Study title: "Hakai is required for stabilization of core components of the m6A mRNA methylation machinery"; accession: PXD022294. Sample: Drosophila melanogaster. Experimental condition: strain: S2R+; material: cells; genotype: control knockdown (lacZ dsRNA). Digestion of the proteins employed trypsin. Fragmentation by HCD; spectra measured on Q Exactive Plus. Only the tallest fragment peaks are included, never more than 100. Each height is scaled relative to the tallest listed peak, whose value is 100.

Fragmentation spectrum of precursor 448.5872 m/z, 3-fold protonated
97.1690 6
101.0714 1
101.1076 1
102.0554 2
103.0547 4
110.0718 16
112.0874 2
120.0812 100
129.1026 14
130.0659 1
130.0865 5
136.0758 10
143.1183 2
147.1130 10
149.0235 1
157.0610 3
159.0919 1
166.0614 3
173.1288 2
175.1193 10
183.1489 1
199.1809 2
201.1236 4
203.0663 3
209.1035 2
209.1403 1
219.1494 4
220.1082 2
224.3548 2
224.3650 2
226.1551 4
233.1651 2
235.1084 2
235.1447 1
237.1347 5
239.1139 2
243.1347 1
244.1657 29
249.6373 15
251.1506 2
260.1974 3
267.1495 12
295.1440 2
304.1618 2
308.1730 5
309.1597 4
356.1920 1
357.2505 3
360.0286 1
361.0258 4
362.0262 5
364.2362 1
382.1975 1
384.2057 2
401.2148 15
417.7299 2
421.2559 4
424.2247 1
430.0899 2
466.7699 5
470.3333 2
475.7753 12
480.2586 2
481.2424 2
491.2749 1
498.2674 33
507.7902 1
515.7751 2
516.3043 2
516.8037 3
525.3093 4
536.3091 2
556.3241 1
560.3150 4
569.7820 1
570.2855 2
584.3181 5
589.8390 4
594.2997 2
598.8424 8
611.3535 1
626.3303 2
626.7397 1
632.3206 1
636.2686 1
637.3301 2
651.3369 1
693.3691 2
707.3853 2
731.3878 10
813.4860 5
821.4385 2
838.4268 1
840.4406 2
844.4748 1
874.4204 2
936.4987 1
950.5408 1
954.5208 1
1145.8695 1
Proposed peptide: FFVHTNQLLPK - 99%
Calculated monoisotopic mass: 1342.7398 Da
Precursor error: +0.0 ppm
Intensity explained: 52%
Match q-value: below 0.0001
Precursor neutral mass: 1342.740 Da
Ions assigned: 101.0714 -> immonium Q, 101.1076 -> immonium K, 110.0718 -> immonium H, 120.0812 -> immonium F, 129.1026 -> y1-H2O, 130.0865 -> y1-NH3, 147.1130 -> y1, 209.1403 -> internal-VH-CO, 226.1551 -> y2-H2O, 237.1347 -> internal-VH, 239.1139 -> internal-HT, 244.1657 -> y2, 267.1495 -> a2, 295.1440 -> b2, 356.1920 -> internal-NQL, 357.2505 -> y3, 384.2057 -> internal-FVH, 466.7699 -> y8-H2O²⁺, 470.3333 -> y4, 475.7753 -> y8²⁺, 516.3043 -> y9-H2O²⁺, 525.3093 -> y9²⁺, 589.8390 -> y10-H2O²⁺, 598.8424 -> y10²⁺, 632.3206 -> b5, 813.4860 -> y7, 874.4204 -> b7, 950.5408 -> y8